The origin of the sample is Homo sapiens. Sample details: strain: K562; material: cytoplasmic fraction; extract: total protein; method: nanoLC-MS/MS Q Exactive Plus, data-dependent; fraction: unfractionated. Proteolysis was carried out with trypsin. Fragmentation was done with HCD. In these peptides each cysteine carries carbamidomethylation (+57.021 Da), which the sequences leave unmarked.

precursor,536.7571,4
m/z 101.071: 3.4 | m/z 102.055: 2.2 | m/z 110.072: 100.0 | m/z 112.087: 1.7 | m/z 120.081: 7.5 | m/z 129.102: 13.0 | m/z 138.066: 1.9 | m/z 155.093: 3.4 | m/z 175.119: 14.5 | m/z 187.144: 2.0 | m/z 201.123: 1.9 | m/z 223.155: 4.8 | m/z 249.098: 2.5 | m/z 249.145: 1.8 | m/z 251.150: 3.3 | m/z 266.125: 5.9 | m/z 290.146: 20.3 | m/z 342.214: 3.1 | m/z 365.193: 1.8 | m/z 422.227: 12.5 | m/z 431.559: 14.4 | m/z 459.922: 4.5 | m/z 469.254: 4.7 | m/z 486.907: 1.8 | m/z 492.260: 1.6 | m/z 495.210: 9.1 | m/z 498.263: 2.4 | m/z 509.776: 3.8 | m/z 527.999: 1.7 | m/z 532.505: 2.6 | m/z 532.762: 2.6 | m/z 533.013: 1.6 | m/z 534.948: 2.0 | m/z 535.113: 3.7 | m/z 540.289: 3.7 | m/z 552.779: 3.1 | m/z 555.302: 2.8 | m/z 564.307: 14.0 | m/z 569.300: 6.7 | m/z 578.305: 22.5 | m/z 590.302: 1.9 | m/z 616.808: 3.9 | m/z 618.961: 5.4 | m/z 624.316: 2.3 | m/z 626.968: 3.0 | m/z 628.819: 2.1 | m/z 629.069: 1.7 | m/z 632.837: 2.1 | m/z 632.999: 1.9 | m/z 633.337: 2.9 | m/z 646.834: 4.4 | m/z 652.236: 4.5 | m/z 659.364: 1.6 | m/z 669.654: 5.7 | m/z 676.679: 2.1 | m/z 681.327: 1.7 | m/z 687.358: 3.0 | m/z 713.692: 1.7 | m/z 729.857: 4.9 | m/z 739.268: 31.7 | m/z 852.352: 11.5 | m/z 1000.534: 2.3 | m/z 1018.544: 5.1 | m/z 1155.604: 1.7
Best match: HQVPRAEISHHISSCDDR
Chance of being right: 99%
Alternatives: -
Molecular formula: C87H138N32O30S | Calculated monoisotopic mass: 2142.9977 Da | Precursor mass error: +0.7 ppm | Intensity explained: 71% | Bond coverage: 10 of 17 | Taxon: Homo sapiens | Precursor neutral mass: 2142.999 Da
What each peak is: 110.07: immonium H, 739.27: y6, 578.31: b10++, 290.15: y2, 175.12: y1, 431.56: b11+++, 852.35: y7, 495.21: y8++, 569.30: b10-H2O++, 266.13: b2, 669.65: y17+++, 618.96: b16+++, 1018.54: b9, 223.16: int(HI-CO), 469.25: b12+++, 652.24: y5, 646.83: b11++, 509.78: b9++, 101.07: immonium Q, 251.15: int(HI), 626.97: y16+++, 532.51: precursor-NH3++++, 249.10: b2-NH3, 498.26: b13+++, 1000.53: b9-H2O, 102.06: immonium E, 201.12: int(IS), 365.19: b3, 112.09: immonium R-NH3, 1155.60: b10